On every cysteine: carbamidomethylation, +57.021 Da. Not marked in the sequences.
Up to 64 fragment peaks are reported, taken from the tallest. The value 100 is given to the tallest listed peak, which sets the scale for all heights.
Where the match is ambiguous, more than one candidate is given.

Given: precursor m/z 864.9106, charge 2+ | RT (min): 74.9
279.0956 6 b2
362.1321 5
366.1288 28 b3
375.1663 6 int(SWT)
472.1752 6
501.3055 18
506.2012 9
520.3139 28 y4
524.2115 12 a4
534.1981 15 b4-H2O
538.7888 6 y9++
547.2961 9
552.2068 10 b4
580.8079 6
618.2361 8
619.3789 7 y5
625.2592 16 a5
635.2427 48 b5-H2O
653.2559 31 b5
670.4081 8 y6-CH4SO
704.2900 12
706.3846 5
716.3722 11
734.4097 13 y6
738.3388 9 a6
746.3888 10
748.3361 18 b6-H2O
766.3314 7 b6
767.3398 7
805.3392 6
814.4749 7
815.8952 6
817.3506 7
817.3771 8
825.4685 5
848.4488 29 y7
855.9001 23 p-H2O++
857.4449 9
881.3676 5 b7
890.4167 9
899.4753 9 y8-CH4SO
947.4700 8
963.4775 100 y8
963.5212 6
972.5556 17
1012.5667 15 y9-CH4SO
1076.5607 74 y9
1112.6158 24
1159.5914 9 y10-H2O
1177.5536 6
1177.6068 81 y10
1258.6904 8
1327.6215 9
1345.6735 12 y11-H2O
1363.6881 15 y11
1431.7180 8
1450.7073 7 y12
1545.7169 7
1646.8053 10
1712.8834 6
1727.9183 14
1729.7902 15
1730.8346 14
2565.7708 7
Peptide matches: {"YDSWTIDNDVM[Oxidation]LIK": "firm, 99%"}
PTMs: oxidation on M11
Precursor mass error: -0.6 ppm
Bond coverage: 9 of 13
Stretches of unproven order: Y1-D2, M11-K14

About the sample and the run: Proteolysis was carried out with trypsin. The measurements were made on timsTOF Pro.